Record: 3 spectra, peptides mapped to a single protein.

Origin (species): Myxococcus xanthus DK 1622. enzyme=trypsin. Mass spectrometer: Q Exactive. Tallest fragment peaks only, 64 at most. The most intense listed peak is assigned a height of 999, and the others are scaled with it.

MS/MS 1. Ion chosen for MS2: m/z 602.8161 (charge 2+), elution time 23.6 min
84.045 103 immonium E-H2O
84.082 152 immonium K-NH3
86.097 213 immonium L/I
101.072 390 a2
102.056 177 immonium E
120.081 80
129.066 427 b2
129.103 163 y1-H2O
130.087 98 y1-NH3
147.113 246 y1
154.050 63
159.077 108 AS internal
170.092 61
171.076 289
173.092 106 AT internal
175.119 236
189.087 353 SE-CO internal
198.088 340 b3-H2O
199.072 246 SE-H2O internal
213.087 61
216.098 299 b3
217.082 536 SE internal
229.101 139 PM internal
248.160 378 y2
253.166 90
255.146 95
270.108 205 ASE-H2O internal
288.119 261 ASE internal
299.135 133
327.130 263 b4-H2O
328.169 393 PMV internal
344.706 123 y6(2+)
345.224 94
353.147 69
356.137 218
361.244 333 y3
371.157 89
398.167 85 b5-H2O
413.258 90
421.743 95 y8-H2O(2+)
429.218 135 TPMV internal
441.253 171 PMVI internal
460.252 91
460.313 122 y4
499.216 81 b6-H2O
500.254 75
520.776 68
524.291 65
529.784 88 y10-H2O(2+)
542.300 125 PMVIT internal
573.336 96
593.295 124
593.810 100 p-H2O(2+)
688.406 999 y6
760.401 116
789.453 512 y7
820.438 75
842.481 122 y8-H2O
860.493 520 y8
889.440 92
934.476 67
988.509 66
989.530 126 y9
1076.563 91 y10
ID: GASEATPMVITK - confident, 99%

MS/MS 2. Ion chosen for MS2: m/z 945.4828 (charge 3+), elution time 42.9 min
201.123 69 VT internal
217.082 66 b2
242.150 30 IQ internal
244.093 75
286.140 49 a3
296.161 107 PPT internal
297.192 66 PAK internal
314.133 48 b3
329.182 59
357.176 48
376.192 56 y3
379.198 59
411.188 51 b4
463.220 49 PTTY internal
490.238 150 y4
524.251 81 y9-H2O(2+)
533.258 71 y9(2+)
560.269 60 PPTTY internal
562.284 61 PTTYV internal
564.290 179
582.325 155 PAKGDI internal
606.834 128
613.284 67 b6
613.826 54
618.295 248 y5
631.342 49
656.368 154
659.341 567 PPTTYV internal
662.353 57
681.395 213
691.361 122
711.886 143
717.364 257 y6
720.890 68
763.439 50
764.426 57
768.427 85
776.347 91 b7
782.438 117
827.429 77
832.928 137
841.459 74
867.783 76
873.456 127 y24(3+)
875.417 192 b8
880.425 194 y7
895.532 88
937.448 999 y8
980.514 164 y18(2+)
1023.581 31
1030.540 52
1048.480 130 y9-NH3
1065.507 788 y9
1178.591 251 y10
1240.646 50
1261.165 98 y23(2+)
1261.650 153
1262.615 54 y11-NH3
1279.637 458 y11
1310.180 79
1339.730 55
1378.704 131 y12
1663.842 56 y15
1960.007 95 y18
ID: TDPPTTYVPAKGDIVTIQGYVQNNSR - confident, 99%

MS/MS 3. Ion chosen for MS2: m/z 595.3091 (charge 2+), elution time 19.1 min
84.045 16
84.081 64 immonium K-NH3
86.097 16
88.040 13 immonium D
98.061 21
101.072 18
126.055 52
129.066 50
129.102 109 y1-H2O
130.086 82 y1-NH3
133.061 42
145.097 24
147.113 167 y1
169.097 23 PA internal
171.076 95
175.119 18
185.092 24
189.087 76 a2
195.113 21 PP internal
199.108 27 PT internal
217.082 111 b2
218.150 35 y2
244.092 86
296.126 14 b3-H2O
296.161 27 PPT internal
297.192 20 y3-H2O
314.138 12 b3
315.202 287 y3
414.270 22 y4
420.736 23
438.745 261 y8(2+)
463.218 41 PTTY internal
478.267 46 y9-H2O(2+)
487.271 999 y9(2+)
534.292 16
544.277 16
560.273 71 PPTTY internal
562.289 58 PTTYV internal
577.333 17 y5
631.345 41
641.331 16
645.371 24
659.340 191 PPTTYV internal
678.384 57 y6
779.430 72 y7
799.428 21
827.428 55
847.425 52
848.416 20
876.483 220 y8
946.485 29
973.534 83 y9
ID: TDPPTTYVPAK - confident, 99%

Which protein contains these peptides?
Uncharacterized protein (MXAN_2595, Q1D959).

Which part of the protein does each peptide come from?
TDPPTTYVPAK (134-144), TDPPTTYVPAKGDIVTIQGYVQNNSR (134-159), GASEATPMVITK (178-189).

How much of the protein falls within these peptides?
38 of the 370 residues, or 10%.